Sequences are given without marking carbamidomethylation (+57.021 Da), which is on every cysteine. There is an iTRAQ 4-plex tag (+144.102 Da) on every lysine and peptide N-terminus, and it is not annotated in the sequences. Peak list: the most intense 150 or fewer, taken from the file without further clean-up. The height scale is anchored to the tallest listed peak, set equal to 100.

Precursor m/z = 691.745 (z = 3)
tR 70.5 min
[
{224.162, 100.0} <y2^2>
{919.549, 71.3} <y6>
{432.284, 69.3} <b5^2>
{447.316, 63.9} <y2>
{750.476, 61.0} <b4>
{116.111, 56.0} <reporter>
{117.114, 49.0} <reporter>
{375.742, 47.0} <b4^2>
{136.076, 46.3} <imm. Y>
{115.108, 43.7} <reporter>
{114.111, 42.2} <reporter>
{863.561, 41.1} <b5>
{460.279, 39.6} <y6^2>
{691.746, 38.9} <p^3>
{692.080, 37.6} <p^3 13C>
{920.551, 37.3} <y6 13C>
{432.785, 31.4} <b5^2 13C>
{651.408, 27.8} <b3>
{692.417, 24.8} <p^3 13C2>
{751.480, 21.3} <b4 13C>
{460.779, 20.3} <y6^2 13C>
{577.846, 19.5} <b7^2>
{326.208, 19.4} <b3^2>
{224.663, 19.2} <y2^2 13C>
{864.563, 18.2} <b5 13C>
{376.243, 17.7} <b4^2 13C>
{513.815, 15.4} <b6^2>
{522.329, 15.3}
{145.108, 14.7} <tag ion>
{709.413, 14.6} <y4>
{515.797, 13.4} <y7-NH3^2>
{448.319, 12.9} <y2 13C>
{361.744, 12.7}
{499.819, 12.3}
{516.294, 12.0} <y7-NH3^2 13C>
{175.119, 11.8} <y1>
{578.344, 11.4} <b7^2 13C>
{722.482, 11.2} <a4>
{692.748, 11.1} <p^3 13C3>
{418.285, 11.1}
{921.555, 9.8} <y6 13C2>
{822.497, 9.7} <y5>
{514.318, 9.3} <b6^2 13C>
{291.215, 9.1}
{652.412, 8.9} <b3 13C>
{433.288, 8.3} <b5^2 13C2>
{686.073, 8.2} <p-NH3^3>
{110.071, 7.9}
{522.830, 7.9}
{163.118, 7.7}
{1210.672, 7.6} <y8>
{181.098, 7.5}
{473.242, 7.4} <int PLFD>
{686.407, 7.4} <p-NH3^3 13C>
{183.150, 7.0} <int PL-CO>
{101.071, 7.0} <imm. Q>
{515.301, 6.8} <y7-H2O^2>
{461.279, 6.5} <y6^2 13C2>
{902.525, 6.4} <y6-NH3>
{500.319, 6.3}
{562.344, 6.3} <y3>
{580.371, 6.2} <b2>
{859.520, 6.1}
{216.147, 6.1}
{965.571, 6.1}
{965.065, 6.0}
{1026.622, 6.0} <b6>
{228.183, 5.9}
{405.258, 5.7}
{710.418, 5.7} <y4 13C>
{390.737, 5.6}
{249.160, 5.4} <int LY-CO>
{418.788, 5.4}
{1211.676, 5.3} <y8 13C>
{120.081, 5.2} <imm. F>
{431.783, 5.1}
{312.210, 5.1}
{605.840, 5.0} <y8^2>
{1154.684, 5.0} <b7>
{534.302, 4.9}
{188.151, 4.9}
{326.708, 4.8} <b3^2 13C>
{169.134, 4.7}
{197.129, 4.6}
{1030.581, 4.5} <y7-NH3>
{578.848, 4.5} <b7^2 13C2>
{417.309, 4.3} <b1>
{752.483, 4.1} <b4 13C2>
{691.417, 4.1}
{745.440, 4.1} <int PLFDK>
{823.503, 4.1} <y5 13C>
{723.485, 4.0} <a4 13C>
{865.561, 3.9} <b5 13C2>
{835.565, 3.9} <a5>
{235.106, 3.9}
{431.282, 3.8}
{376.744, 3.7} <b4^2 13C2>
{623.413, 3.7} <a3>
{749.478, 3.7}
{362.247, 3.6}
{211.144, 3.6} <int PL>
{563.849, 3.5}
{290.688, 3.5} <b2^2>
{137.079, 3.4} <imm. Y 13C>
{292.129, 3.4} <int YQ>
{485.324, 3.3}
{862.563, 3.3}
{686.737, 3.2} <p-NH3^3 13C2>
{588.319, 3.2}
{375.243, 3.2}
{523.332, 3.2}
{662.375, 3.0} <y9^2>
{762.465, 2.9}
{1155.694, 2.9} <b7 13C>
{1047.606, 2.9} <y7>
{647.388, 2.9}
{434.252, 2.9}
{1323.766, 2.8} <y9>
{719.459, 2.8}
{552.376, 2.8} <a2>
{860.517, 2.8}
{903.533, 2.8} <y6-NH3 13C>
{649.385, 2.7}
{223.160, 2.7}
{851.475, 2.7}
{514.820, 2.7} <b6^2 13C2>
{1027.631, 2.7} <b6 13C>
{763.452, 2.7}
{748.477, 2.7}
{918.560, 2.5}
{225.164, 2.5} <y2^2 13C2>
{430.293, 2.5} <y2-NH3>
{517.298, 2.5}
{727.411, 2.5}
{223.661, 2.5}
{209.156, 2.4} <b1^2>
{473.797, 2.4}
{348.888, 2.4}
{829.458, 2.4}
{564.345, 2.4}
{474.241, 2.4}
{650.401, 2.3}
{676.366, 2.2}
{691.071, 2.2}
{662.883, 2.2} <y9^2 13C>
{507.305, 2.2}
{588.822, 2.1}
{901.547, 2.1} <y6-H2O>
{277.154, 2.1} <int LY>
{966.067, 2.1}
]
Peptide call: KYAVLYQPLFDKR (very high)
Mods: only the fixed ones
Share of listed intensity explained: 84%
Bonds covered: 12 of 12
Measured neutral mass: 2072.213 Da

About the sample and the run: Species: Homo sapiens. Recorded for this sample: strain: HCT116; material: cells; health: colorectal cancer; itraq mix: metastatic clone (116, 117) vs non-metastatic parent clone (114, 115). Proteins were cut into peptides with trypsin. Run on LTQ Orbitrap Velos.